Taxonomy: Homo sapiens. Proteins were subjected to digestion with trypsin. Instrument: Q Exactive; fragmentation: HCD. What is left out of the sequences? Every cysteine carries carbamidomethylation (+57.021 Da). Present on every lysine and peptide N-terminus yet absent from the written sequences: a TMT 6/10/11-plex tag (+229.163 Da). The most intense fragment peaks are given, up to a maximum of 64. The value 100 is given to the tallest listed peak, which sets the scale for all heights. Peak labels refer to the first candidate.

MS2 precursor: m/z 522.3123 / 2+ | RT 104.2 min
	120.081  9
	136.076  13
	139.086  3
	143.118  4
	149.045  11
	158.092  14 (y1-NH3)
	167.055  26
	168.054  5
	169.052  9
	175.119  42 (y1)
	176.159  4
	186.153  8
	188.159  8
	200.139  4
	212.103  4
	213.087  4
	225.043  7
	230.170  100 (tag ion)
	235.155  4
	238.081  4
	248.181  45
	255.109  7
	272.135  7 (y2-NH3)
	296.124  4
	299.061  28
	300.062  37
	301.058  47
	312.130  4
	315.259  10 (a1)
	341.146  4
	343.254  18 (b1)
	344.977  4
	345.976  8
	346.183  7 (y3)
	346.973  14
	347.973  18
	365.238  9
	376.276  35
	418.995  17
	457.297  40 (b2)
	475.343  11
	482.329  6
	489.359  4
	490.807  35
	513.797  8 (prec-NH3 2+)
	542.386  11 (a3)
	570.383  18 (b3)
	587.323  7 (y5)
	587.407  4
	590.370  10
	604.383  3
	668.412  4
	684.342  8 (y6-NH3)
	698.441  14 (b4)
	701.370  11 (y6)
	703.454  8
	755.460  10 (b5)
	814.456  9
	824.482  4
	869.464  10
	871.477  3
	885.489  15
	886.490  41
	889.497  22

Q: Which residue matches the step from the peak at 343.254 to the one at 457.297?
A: A residue mass of 114.043, that of asparagine (N), matches the observed gap of 114.043.

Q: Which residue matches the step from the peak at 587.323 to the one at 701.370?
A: The two peaks differ by 114.047; this matches asparagine (N), residue mass 114.043.

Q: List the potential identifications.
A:
- LNLQGNR, 99%

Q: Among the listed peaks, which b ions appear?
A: b1, b2, b3, b4 and b5.

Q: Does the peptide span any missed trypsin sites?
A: Missed cleavages: none.